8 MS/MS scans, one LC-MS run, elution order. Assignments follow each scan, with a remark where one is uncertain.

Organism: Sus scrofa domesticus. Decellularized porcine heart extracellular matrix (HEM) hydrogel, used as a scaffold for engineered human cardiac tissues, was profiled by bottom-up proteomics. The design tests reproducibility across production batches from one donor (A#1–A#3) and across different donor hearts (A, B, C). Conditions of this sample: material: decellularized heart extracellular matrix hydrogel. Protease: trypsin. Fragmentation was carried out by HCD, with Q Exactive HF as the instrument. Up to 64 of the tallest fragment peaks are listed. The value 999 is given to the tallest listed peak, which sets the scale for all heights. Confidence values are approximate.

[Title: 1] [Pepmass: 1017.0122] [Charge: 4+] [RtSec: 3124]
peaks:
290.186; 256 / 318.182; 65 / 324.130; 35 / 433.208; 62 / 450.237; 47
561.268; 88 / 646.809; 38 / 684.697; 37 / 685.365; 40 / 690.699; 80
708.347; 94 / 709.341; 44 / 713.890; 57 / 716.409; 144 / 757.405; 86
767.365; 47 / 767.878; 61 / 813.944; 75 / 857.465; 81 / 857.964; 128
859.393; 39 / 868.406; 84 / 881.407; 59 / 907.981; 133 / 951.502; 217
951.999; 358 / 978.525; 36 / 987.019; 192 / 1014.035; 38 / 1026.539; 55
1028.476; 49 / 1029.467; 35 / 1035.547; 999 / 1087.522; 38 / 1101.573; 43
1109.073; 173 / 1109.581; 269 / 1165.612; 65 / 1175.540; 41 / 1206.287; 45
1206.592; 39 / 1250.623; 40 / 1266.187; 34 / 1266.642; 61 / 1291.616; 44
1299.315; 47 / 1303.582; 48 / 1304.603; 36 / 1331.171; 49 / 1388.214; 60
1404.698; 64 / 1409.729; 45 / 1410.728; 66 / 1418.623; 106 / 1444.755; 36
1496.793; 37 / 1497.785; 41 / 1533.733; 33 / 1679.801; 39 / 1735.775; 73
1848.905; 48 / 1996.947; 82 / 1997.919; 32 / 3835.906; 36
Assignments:
716.409 y6
713.890 y11(2+)
757.405 y12(2+) +S
813.944 y13(2+) +L
857.465 y14(2+) +S
907.981 y15(2+) +T
951.502 y16(2+) +S
987.019 y17(2+) +A
1035.547 y18(2+) +P
690.699 y18(3+)
1109.073 y19(2+) +F
1165.612 y20(2+) +L
1266.642 y22(2+) +SD
1331.171 y23(2+) +E
318.182 b2 +[+57.0215]-LF
433.208 b3 +D
561.268 b4 +Q
708.347 b5 +F
1291.616 b10
1404.698 b11 +L
1533.733 b12 +E
767.365 b12(2+)
1735.775 b14 +SD
868.406 b14(2+)
1848.905 b15 +L
1409.729 y11-NH3
1496.793 y12-NH3
1026.539 y18-H2O(2+)
859.393 b14-H2O(2+)
290.186 a2
324.130 internal GEH
857.964 y14(2+)+i
951.999 y16(2+)+i
1109.581 y19(2+)+i
1410.728 y11-NH3+i
1497.785 y12-NH3+i
Proposed sequence: [+57.0215]-LFDQFFGEHLLESDLFPASTSLSPFYFRPPSFLR
Probability correct: 0.70
Competing matches: none close

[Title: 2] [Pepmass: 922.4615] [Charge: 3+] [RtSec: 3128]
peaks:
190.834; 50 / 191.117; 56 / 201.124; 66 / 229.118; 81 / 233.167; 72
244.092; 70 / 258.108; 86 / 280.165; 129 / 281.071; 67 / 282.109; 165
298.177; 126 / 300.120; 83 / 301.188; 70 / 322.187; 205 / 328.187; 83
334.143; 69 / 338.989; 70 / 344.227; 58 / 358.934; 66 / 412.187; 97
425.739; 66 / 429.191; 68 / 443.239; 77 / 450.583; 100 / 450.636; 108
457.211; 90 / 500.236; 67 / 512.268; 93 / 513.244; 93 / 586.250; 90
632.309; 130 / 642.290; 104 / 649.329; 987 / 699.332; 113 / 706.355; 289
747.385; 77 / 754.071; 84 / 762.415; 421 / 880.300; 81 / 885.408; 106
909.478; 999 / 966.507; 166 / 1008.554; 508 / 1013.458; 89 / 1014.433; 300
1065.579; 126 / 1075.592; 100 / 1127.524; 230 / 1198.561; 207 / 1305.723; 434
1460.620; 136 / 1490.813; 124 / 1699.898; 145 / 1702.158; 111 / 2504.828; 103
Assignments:
322.187 y2 +FR
649.329 y5 +PTE
762.415 y6 +I
909.478 y7 +F
1008.554 y8 +V
1305.723 y11 +PSL
258.108 b3 +AAD
457.211 b5 +QA
586.250 b6 +E
699.332 b7 +L
885.408 b8 +E[+57.0215]
1014.433 b9 +E
1127.524 b10 +I
1198.561 b11 +A
632.309 y5-NH3
201.124 internal SL
244.092 internal DQ
280.165 internal PSL-H2O
282.109 internal DPS-H2O
298.177 internal PSL
300.120 internal DPS
334.143 internal AFD
500.236 internal AELE[+57.0215]
Proposed sequence: AADQAELE[+57.0215]EIAFDPSLVFIPTEFR
Probability correct: 0.60
Competing matches: AADQAELEE[+57.0215]IAFDPSLVFIPTEFR (confidence 0.15)

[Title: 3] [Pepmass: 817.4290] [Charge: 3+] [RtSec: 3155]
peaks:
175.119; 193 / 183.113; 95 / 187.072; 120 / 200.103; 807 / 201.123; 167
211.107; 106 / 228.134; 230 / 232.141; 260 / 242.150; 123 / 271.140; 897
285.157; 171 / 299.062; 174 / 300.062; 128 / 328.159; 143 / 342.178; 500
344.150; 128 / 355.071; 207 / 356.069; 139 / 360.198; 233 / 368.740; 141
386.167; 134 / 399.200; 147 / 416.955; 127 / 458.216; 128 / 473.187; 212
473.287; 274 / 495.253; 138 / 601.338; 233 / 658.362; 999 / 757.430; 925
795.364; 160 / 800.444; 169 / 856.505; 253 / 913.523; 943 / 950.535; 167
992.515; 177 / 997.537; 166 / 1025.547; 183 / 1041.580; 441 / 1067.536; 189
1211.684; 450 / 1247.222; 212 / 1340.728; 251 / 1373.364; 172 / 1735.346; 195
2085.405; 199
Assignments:
175.119 y1 +R
232.141 y2 +G
360.198 y3 +Q
473.287 y4 +L
601.338 y5 +Q
658.362 y6 +G
757.430 y7 +V
856.505 y8 +V
913.523 y9 +G
1041.580 y10 +Q
1211.684 y12 +GL
1340.728 y13 +E
200.103 b2 +[+43.0058]-VG
271.140 b3 +A
342.178 b4 +A
399.200 b5 +G
187.072 internal GE
242.150 internal LQ
285.157 internal QGV
328.159 internal AQQ
386.167 internal GEAQ
Proposed sequence: [+43.0058]-VGAAGEAQQAALEGLQGVVGQLQGR
Probability correct: 0.90
Competing matches: none close
Stretches of unproven order: V1-G2, E6-L12, G14-L15

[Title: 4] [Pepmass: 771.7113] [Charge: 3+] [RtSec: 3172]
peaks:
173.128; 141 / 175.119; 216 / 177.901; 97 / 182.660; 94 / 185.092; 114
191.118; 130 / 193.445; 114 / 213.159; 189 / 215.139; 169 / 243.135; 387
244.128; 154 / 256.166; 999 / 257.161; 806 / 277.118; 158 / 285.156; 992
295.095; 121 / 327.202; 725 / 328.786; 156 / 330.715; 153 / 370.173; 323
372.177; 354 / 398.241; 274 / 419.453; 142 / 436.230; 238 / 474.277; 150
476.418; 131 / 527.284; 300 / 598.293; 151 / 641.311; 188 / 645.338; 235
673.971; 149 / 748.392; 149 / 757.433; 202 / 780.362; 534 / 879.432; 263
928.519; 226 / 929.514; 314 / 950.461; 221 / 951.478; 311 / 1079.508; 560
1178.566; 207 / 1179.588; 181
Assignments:
175.119 y1 +R
436.230 y3 +NF
780.362 y6 +TQD
879.432 y7 +V
1079.508 y9 +EA
256.166 b2 +[+43.0058]-LV
327.202 b3 +A
950.461 b8
285.156 internal NAV
370.173 internal PSNA
Proposed sequence: [+43.0058]-LVAFEYPSNAVEAVTQDNFR
Probability correct: 0.85
Competing matches: none close
Stretches of unproven order: L1-V2, F4-S8, N9-V11, E12-A13, T15-D17, N18-F19

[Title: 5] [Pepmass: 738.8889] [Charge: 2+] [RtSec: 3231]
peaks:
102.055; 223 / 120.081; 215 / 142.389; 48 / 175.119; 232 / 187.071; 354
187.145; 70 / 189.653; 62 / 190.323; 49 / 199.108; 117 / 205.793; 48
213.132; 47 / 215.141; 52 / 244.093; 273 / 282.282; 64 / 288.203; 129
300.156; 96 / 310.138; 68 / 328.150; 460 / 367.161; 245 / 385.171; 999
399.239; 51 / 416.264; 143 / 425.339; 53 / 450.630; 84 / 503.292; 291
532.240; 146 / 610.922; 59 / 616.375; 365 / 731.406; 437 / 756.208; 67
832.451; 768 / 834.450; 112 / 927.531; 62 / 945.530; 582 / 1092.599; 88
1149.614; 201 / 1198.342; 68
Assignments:
175.119 y1 +R
288.203 y2 +L
416.264 y3 +Q
503.292 y4 +S
616.375 y5 +L
731.406 y6 +D
832.451 y7 +T
945.530 y8 +L
1092.599 y9 +F
1149.614 y10 +G
199.108 b2 +[+27.9949]-IG
328.150 b3 +E
385.171 b4 +G
532.240 b5 +F
399.239 y3-NH3
927.531 y8-H2O
310.138 b3-H2O
367.161 b4-H2O
300.156 a3
187.071 internal GE
244.093 internal GEG
102.055 imm. E
120.081 imm. F
Proposed sequence: [+27.9949]-IGEGFLTDLSQLR
Probability correct: 0.90
Competing matches: none close
Stretches of unproven order: I1-G2

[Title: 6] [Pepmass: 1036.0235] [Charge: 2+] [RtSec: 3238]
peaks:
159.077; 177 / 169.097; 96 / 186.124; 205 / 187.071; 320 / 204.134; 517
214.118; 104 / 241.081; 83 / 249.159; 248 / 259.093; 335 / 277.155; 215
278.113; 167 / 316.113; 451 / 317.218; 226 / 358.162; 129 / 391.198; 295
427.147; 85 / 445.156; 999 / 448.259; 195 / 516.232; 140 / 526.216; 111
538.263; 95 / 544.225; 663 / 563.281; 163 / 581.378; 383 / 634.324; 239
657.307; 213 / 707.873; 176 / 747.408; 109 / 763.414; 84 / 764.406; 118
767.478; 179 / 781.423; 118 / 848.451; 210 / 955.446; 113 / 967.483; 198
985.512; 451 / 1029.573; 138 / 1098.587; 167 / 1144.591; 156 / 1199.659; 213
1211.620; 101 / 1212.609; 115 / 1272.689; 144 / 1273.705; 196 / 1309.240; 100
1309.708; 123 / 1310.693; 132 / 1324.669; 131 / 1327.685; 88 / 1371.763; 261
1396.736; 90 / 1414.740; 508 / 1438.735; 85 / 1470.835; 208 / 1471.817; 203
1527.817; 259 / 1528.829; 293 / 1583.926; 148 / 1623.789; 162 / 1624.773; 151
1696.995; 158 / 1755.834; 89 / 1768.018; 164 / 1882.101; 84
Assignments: no assignments
Proposed sequence: no reliable match

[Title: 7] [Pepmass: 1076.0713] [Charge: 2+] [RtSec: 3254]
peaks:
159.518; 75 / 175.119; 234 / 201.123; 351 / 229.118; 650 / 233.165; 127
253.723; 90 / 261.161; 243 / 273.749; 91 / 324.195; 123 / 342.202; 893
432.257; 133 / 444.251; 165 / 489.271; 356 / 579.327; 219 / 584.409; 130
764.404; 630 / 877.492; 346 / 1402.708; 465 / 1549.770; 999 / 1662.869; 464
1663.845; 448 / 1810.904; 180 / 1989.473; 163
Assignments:
175.119 y1 +R
432.257 y4 +SAV
579.327 y5 +F
764.404 y7 +GQ
877.492 y8 +L
1402.708 y14
1549.770 y15 +F
1662.869 y16 +L
229.118 b2 +DI
342.202 b3 +L
489.271 b4 +F
324.195 b3-H2O
201.123 a2
233.165 internal LF-CO
261.161 internal LF
Proposed sequence: DILFLFD[-18.0106]GSGNLLGQFSAVR
Probability correct: 0.75
Competing matches: DILFLFDGS[-18.0106]GNLLGQFSAVR (confidence 0.10)

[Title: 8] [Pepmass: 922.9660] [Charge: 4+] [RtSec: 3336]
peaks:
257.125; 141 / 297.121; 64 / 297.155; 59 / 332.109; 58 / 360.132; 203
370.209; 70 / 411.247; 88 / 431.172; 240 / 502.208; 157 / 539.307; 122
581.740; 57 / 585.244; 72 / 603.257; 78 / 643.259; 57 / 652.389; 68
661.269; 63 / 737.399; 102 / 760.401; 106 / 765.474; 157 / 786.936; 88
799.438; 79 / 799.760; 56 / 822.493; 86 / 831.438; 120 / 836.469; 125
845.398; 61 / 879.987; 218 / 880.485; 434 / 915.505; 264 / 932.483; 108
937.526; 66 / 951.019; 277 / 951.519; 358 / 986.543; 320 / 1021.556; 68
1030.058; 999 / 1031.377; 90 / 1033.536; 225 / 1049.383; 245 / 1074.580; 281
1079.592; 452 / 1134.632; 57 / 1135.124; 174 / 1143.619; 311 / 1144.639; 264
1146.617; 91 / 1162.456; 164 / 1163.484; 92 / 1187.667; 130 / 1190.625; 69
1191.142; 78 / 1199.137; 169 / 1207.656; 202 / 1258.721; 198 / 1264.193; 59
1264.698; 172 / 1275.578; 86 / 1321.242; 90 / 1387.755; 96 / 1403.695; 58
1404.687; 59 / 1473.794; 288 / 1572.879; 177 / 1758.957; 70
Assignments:
411.247 y3 +HVR
539.307 y4 +Q
652.389 y5 +L
765.474 y6 +L
937.526 y7 +D[+57.0215]
1074.580 y8 +H
1187.667 y9 +L
1473.794 y12 +SQA
737.399 y12(2+)
1572.879 y13 +V
786.936 y13(2+)
836.469 y14(2+) +V
1758.957 y15 +S
879.987 y15(2+)
915.505 y16(2+) +A
951.019 y17(2+) +A
986.543 y18(2+) +A
1030.058 y19(2+) +S
1079.592 y20(2+) +V
1143.619 y21(2+) +Q
1207.656 y22(2+) +Q
1264.193 y23(2+) +L
360.132 b3 +AC[+57.0215]Q
431.172 b4 +A
502.208 b5 +A
603.257 b6 +T
1049.383 b10
1162.456 b11 +L
1021.556 y19-NH3(2+)
1199.137 y22-NH3(2+)
585.244 b6-H2O
1031.377 b10-H2O
257.125 internal QQ
332.109 internal TDD
370.209 internal LQQ
880.485 y15(2+)+i
951.519 y17(2+)+i
1264.698 y23(2+)+i
Proposed sequence: AC[+57.0215]QAATDDSELLQQVSAAASVVSQALHD[+57.0215]LLQHVR
Probability correct: 0.40
Competing matches: AC[+57.0215]QAATDDSELLQQVSAAASVVSQALH[+57.0215]DLLQHVR (confidence 0.30)